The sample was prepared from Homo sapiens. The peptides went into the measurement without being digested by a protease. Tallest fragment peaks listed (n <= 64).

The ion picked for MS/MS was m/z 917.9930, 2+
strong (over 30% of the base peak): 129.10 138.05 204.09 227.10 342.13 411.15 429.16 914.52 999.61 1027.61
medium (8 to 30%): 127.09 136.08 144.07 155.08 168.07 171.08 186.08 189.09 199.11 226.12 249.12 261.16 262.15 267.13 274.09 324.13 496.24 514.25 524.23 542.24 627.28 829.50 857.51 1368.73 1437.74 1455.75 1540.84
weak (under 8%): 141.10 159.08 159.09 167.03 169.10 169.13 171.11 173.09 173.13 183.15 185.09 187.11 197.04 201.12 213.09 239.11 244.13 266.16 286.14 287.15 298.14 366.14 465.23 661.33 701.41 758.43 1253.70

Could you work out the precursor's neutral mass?
Evaluating 2 × (m/z − 1.00728) gives 1833.971 Da.

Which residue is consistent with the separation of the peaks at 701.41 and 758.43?
The observed gap, 57.02, agrees with the residue mass of glycine (G), 57.02.

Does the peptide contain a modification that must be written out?
Modifications to report: none.

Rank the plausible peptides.
FRVVAQGVGIPEDSIFT (99%)

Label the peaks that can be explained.
a10 999.61; b10 1027.61; b9 914.52; y2 267.13; b13 1368.73; y2-H2O 249.12; b14-H2O 1437.74; b14 1455.75; b6 701.41; b7 758.43; b12 1253.70; b2-NH3 287.15